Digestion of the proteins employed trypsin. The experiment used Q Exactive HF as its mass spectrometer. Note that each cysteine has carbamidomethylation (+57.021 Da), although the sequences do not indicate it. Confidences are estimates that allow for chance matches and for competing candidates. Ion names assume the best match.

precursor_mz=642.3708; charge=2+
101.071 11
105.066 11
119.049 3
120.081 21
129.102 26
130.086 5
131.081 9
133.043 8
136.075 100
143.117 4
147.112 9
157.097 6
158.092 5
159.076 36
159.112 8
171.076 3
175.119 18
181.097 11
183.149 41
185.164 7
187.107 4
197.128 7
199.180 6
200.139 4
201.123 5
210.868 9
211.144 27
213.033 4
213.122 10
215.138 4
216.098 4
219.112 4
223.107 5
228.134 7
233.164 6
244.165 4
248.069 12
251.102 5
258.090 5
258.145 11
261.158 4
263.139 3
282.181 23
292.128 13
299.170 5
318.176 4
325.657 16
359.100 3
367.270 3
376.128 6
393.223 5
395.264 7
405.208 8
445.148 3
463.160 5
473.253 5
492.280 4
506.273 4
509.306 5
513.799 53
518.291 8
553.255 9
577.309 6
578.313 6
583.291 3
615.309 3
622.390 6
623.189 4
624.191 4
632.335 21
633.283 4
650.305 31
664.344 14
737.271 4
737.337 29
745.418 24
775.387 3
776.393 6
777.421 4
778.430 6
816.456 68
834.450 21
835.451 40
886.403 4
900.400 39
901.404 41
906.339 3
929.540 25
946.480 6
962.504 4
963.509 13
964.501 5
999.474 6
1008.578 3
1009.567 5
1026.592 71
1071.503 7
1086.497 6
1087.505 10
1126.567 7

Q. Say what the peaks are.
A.
y1	147.112
y2	261.158
y3	318.176
y4	405.208
y5	518.291
y6	632.335
y7	745.418
y8	816.456
y9	929.540
y10	1026.592
y10^2	513.799
b2	159.076
b3	258.145
y1-H2O	129.102
y1-NH3	130.086
y6-NH3	615.309
y10-H2O	1008.578
y10-NH3	1009.567
a2	131.081
PLA internal	282.181
AIN internal	299.170
PLAI internal	395.264
PLAIN internal	509.306
PLAINL internal	622.390

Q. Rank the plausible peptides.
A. SAVPLAINLSGNK
How sure: 0.99

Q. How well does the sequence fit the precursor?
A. Using the theoretical m/z of 642.3695, one obtains an error of +2.0 ppm.

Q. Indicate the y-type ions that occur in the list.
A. y1, y2, y3, y4, y5, y6, y7, y8, y9 and y10.

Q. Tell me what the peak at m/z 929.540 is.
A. Ion y9 is the peak at m/z 929.540: the last 9 residues (LAINLSGNK), charge 1+.